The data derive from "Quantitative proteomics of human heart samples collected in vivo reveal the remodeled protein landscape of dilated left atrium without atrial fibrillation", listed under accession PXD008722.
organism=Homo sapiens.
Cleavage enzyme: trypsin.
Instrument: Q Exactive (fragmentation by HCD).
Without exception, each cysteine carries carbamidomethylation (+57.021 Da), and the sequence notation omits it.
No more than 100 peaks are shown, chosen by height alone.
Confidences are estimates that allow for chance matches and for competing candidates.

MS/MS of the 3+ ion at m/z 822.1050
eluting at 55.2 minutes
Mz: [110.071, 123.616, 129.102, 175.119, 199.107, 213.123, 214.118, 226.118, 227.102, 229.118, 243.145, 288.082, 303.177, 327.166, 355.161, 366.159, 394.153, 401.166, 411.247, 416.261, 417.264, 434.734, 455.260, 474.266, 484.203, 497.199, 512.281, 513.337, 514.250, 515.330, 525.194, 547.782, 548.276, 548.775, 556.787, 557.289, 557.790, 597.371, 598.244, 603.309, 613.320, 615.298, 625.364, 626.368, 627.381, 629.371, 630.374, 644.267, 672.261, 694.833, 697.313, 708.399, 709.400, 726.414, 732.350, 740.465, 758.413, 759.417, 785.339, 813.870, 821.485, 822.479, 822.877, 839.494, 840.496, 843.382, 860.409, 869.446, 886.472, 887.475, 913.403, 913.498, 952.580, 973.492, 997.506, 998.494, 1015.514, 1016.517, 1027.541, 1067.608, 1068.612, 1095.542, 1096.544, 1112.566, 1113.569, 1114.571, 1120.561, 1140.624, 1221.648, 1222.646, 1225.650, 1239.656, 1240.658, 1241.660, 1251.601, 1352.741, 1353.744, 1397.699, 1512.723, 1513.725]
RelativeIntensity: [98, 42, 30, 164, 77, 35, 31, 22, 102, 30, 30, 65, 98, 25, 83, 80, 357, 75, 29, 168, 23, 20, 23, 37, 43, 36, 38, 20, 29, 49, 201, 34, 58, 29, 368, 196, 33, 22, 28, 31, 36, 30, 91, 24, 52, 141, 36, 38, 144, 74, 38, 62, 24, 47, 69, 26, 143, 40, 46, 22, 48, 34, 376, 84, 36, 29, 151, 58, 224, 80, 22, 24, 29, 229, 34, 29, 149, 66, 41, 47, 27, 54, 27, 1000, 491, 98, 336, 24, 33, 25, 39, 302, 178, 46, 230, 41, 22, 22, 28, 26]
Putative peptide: [Acetyl]-AVNKGLTLLDGDLPEQENVLQR
Assignment confidence: very high, 99%
Modifications: acetylation on the N-terminus; Formula: C106H178N30O37; Intensity explained: 66%; Backbone bonds with an ion: 19 of 21; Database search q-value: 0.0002; Neutral mass: 2463.293 Da
Ion assignments: 175.119 y1; 303.177 y2; 416.261 y3; 515.330 y4; 629.371 y5; 758.413 y6; 886.472 y7; 1015.514 y8; 1112.566 y9; 556.787 y9^2; 1225.650 y10; 1397.699 y12; 1512.723 y13; 213.123 b2; 327.166 b3; 455.260 b4; 512.281 b5; 625.364 b6; 726.414 b7; 839.494 b8; 952.580 b9; 1067.608 b10; 1239.656 b12; 1352.741 b13; 869.446 y7-NH3; 434.734 y7-H2O^2; 997.506 y8-H2O; 998.494 y8-NH3; 1095.542 y9-NH3; 547.782 y9-H2O^2; 548.276 y9-NH3^2; 708.399 b7-H2O; 411.247 b8-H2O^2; 1221.648 b12-H2O; 597.371 a6; 199.107 internal PE-CO; 214.118 internal VN; 227.102 internal PE; 229.118 internal LD; 243.145 internal NK; 288.082 internal DGD; 355.161 internal PEQ; 401.166 internal LDGD; 484.203 internal PEQE; 598.244 internal PEQEN; 697.313 internal PEQENV; 417.264 y3 M+1; 548.775 y9-NH3^2 M+1; 557.289 y9^2 M+1; 557.790 y9^2 M+2; 626.368 b6 M+1; 630.374 y5 M+1; 709.400 b7-H2O M+1; 759.417 y6 M+1; 840.496 b8 M+1; 887.475 y7 M+1; 1016.517 y8 M+1; 1068.612 b10 M+1; 1096.544 y9-NH3 M+1; 1113.569 y9 M+1; 1114.571 y9 M+2; 1222.646 b12-H2O M+1; 1240.658 b12 M+1; 1241.660 b12 M+2; 1353.744 b13 M+1; 1513.725 y13 M+1